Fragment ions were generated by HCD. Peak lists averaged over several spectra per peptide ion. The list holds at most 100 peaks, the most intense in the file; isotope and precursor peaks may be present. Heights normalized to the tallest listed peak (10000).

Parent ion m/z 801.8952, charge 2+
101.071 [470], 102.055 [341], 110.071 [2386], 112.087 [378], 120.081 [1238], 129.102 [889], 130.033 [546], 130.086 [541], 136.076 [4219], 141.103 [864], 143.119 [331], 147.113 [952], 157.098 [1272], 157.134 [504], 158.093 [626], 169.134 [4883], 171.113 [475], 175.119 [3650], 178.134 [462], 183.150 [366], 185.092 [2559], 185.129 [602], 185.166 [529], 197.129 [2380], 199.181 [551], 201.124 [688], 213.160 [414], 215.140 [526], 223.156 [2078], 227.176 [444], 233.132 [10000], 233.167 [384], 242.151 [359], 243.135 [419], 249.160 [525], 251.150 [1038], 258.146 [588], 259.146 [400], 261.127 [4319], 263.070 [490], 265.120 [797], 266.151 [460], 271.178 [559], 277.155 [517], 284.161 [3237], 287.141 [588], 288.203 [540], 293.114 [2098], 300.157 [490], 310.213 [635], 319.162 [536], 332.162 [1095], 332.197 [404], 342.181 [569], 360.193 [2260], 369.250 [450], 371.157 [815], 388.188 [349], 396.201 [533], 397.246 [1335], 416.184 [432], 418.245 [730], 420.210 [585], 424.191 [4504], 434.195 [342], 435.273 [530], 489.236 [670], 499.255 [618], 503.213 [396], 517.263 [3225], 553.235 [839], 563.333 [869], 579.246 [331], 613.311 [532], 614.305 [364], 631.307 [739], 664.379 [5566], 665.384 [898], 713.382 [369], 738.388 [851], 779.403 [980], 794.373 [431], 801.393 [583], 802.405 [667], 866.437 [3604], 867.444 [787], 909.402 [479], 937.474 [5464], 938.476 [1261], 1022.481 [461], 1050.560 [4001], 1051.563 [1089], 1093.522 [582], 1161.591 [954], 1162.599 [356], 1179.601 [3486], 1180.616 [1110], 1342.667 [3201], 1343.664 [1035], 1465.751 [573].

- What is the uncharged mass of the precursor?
  M = (m/z − 1.00728) × 2 = 1601.776 Da.

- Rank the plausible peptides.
  M[+15.9949]LYELASDTGAFLR [99%]

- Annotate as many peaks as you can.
  y1 +R = 175.119 | y2 +L = 288.203 | y3 +F = 435.273 | y5 +GA = 563.333 | y6 +T = 664.379 | y7 +D = 779.403 | y8 +S = 866.437 | y9 +A = 937.474 | y10 +L = 1050.560 | y11 +E = 1179.601 | y12 +Y = 1342.667 | b2 +M[+15.9949]L = 261.127 | b3 +Y = 424.191 | b4 +E = 553.235 | y1-NH3 = 158.093 | y2-NH3 = 271.178 | y3-NH3 = 418.245 | y11-H2O = 1161.591 | b2-CH4SO = 197.129 | b3-CH4SO = 360.193 | b4-CH4SO = 489.236 | a2 = 233.132 | internal-LA-CO = 157.134 | internal-LA = 185.129 | internal-EL-CO = 215.140 | internal-EL = 243.135 | internal-LY-CO = 249.160 | internal-YE-CO = 265.120 | internal-LY = 277.155 | internal-YE = 293.114 | internal-AFL = 332.197 | E immonium = 102.055 | R-NH3 immonium = 112.087 | F immonium = 120.081 | Y immonium = 136.076 | y6 isotope = 665.384 | y8 isotope = 867.444 | y9 isotope = 938.476 | y10 isotope = 1051.563 | y11-H2O isotope = 1162.599 | y11 isotope = 1180.616 | y12 isotope = 1343.664

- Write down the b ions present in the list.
  b2, b3 and b4.

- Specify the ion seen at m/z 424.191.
  At m/z 424.191: b3, corresponding to the first 3 residues (MLY), charge 1+.

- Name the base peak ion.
  The ion a2 gives the peak at m/z 233.132; it corresponds to the first 2 residues (ML), charge 1+, minus CO.